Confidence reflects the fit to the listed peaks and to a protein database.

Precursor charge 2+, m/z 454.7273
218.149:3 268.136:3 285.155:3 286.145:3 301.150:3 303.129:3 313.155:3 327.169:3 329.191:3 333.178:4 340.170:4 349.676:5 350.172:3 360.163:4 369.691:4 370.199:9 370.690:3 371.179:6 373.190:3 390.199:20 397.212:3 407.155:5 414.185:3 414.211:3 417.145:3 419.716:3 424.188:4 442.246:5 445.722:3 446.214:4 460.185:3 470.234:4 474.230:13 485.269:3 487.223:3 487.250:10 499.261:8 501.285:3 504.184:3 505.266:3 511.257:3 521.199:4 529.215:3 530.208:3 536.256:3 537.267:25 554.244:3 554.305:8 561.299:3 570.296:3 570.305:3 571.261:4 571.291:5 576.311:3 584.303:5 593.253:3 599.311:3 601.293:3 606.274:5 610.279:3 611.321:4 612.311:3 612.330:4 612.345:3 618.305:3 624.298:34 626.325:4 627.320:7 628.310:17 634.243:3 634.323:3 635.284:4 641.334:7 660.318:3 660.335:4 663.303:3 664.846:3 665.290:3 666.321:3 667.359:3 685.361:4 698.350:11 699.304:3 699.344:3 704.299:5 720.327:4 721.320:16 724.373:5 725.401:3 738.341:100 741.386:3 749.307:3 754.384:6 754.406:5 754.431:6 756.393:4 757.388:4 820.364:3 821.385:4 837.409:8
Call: AVNSFGDAK
Reliability: 0.99
Other possibilities: none
Mods: none | Elemental formula: C39H61N11O14 | Precursor error: +0.1 ppm | Bonds covered: 7 of 8
Assigned peaks: 218.15 = y2, 285.16 = b3, 301.15 = VNS internal, 333.18 = y3, 390.20 = y4, 407.16 = SFGD internal, 445.72 = p-H2O²⁺, 446.21 = p-NH3²⁺, 537.27 = y5, 624.30 = y6, 720.33 = y7-H2O, 721.32 = y7-NH3, 738.34 = y7, 837.41 = y8

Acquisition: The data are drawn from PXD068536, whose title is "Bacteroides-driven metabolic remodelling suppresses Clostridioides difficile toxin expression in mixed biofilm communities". The analysed material came from Phocaeicola dorei CL02T00C15. Sample conditions: strain: CL02T00C15; medium: SAB+ broth. Cleavage enzyme: trypsin. Instrument = timsTOF Pro.